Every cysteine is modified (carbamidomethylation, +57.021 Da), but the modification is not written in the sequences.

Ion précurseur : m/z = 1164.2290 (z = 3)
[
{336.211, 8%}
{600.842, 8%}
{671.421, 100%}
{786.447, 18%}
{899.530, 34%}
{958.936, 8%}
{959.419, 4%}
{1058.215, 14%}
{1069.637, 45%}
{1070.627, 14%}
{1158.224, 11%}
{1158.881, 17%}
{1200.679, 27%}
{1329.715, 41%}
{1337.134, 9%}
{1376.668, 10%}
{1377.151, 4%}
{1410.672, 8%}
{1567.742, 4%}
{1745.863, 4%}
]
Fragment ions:
671.421,y6
336.211,y6^2
786.447,y7
899.530,y8
1069.637,y10
1200.679,y11
600.842,y11^2
1329.715,y12
1567.742,y30^2
1158.224,precursor-NH3^3
Candidate peptides:
1. VKQGSGNFGYNAATGEYGDMIEMGILDPAKVTR picked at isotope +1 45%
2. VKQGSGNFGYN[+0.9840]AATGEYGDMIEMGILDPAKVTR 30%
Neutral mass: 3489.665 Da (M+1 peak)

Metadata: organism=Pseudomonas putida KT2440. Cleaved with trypsin. Data were collected on LTQ Orbitrap XL.